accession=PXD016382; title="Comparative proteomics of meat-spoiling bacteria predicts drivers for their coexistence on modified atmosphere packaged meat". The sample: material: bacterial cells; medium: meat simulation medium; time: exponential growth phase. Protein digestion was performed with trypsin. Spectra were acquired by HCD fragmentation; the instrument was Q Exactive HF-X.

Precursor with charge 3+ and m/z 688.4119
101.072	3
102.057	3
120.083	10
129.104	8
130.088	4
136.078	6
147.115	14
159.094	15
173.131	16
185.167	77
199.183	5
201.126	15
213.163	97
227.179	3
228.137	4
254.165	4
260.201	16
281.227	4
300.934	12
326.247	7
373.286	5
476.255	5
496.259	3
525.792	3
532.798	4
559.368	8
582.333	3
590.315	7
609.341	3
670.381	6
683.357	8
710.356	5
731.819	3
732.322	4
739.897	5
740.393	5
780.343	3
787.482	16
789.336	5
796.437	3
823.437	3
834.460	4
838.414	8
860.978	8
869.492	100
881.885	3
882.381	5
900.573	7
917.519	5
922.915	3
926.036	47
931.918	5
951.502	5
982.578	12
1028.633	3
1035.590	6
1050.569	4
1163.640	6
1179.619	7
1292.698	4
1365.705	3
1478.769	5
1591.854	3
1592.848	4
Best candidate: VLIPRPETEQLVEWILK [0.99]
Formula: C97H159N23O26; Calculated monoisotopic mass: 2062.1827 Da; Precursor error: +15.1 ppm; Explained intensity: 70%; Backbone bonds with an ion: 10 of 16; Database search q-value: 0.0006; Measured neutral mass: 2062.214 Da
What each peak is: imm(Q) at 101.072, imm(E) at 102.057, y1-H2O at 129.104, y1-NH3 at 130.088, y1 at 147.115, imm(W) at 159.094, a2 at 185.167, LI-CO internal at 199.183, b2 at 213.163, LI internal at 227.179, PR internal at 254.165, y2 at 260.201, b3 at 326.247, y3 at 373.286, y4 at 559.368, b10²⁺ at 582.333, PRPETE internal at 710.356, y6 at 787.482, y14-NH3²⁺ at 860.978, y14²⁺ at 869.492, y7 at 900.573, y15-NH3²⁺ at 917.519, y15²⁺ at 926.036, y16²⁺ at 982.578, y8 at 1028.633, b9 at 1035.590